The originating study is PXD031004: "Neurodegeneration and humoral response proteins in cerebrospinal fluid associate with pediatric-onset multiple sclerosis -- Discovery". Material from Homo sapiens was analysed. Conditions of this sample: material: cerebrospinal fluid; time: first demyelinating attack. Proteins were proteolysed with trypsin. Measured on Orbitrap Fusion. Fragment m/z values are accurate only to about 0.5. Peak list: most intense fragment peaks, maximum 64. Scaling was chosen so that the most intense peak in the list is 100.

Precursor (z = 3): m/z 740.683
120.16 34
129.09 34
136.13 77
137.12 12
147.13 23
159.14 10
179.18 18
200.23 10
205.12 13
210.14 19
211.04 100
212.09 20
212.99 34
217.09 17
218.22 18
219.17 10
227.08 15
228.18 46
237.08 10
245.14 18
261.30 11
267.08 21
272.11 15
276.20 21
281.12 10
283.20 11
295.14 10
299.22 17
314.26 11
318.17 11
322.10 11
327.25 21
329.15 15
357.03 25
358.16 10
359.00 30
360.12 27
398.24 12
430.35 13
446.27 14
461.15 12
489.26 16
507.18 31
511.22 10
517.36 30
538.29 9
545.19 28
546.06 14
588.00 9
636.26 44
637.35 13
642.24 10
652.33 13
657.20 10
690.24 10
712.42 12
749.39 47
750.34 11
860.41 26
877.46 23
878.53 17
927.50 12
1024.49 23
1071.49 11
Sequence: VQVAFPFDEYFQIEC[+57.0215]EAK
Match probability: 99%
PTMs: carbamidomethylation on C15
Elemental formula: C103H146N22O31S
Calculated monoisotopic mass: 2219.0245 Da
Cleavages seen: 10 of 17
Taxon: Homo sapiens
Observed mass: 2219.027 Da
Fragment assignments: y1 147.13; y2 218.22; y4 507.18; y5 636.26; y6 749.39; y7 877.46; y8 1024.49; b2 228.18; b3 327.25; b4 398.24; y1-H2O 129.09; y4-H2O 489.26; y7-NH3 860.41; b2-H2O 210.14; a3 299.22; b9²⁺ or a5 517.36; immonium F 120.16; immonium Y 136.13; y5 isotope 637.35; y6 isotope 750.34